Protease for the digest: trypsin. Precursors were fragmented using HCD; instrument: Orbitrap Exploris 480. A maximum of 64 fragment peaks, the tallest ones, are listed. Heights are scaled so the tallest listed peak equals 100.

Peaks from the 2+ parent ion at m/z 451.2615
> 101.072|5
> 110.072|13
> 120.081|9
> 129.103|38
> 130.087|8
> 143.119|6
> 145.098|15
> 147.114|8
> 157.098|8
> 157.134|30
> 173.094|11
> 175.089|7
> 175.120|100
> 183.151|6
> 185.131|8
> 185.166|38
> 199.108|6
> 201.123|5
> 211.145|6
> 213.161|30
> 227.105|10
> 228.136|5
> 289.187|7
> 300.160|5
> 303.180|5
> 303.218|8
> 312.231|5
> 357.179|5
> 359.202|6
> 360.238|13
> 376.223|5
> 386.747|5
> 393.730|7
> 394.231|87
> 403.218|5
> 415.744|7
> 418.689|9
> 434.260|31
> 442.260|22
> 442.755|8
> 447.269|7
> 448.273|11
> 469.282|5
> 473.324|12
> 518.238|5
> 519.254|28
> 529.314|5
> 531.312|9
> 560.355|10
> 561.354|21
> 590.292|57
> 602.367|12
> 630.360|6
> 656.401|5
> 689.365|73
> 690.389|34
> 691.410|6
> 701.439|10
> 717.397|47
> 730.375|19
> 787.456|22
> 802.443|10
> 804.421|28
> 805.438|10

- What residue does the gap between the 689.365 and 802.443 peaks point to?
  Observed difference: 113.078. Matching residue: leucine or isoleucine (L/I). Residue mass: 113.084.

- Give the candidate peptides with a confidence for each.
  - VLVAGTGER (prob. 95%)

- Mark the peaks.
  175.120 -> y1+ | 185.166 -> a2+ | 213.161 -> b2+ | 228.136 -> internal VAG | 312.231 -> b3+ | 442.260 -> precursor-H2O++ | 519.254 -> y5+ | 590.292 -> y6+ | 689.365 -> y7+ | 802.443 -> y8+

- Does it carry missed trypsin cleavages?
  None.

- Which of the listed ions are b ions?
  b2 and b3.

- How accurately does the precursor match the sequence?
  The calculated m/z is 451.2587, so the error is +6.2 ppm.